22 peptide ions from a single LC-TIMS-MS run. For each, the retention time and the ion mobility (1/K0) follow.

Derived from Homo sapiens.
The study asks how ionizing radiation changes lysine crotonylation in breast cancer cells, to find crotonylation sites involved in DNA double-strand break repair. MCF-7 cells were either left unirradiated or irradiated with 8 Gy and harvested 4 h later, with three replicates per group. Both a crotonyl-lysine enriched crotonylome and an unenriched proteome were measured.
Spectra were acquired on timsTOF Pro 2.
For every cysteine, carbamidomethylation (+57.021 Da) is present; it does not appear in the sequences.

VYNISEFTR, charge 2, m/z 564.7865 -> 1/K0 0.896, RT 31.5 min
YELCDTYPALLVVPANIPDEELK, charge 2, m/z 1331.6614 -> 1/K0 1.341, RT 80.8 min
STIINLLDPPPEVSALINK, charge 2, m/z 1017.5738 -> 1/K0 1.208, RT 82.5 min
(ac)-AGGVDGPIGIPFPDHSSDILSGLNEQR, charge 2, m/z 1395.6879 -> 1/K0 1.336, RT 79.2 min
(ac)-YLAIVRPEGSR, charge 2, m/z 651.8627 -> 1/K0 0.994, RT 41.3 min
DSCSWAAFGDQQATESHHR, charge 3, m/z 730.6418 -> 1/K0 0.926, RT 19.7 min
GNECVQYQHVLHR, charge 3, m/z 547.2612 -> 1/K0 0.807, RT 9.0 min
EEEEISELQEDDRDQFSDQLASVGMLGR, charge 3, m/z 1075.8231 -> 1/K0 1.058, RT 64.6 min
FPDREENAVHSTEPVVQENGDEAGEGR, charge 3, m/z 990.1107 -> 1/K0 1.021, RT 18.7 min
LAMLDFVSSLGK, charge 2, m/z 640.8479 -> 1/K0 0.941, RT 76.1 min
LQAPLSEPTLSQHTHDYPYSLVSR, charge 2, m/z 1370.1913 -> 1/K0 1.349, RT 46.1 min
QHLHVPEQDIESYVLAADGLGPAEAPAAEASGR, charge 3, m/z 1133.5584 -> 1/K0 1.089, RT 62.2 min
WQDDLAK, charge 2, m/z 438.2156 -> 1/K0 0.818, RT 11.8 min
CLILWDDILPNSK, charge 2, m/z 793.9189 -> 1/K0 1.064, RT 76.3 min
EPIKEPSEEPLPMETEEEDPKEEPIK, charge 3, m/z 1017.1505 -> 1/K0 1.026, RT 35.1 min
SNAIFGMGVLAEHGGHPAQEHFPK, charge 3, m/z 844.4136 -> 1/K0 1.055, RT 36.7 min
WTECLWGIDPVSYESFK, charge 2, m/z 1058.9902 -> 1/K0 1.197, RT 77.6 min
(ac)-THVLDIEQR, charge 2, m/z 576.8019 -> 1/K0 0.922, RT 23.7 min
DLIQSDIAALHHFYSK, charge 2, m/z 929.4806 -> 1/K0 1.188, RT 60.0 min
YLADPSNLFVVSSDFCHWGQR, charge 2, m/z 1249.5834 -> 1/K0 1.322, RT 76.3 min
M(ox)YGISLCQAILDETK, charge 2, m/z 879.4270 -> 1/K0 1.112, RT 60.5 min
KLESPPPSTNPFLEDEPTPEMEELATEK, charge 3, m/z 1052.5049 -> 1/K0 1.067, RT 58.5 min